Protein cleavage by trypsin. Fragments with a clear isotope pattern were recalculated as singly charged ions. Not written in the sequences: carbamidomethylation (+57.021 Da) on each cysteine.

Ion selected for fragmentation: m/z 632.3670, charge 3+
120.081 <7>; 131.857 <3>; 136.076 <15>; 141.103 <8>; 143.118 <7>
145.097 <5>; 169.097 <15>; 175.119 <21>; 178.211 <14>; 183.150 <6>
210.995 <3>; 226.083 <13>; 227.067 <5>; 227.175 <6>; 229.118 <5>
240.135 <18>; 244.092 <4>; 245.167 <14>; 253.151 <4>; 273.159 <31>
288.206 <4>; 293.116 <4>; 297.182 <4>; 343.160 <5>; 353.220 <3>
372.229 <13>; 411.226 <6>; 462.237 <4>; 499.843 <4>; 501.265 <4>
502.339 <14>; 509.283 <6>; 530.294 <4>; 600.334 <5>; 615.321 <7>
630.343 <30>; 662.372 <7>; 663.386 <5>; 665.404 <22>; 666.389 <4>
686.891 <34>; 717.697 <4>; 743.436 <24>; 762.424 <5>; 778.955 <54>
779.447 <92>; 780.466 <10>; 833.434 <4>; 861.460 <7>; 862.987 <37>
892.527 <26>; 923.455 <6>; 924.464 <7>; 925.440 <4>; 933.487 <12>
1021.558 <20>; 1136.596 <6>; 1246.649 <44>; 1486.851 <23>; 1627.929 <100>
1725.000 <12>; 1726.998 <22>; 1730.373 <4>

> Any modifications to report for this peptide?
No, there is none to report.

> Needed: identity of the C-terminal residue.
Arginine, written R.

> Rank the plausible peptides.
VAPAALLIERPGLYNAAR
Estimated probability: 99%

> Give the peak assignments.
136.076 [imm. Y], 143.118 [a2], 175.119 [y1], 240.135 [int. APA], 353.220 [int. PAAL], 462.237 [int. LYNA], 509.283 [y9++], 630.343 [y11++], 686.891 [y12++], 743.436 [y13++], 778.955 [y14++], 861.460 [y8], 862.987 [y16++], 1627.929 [y15], 1725.000 [y16]

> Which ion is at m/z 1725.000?
Ion y16 is the peak at m/z 1725.000: the last 16 residues (PAALLIERPGLYNAAR), charge 1+.

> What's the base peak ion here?
m/z 1627.929 represents y15, namely the last 15 residues (AALLIERPGLYNAAR), charge 1+.

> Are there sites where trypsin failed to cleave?
None were missed.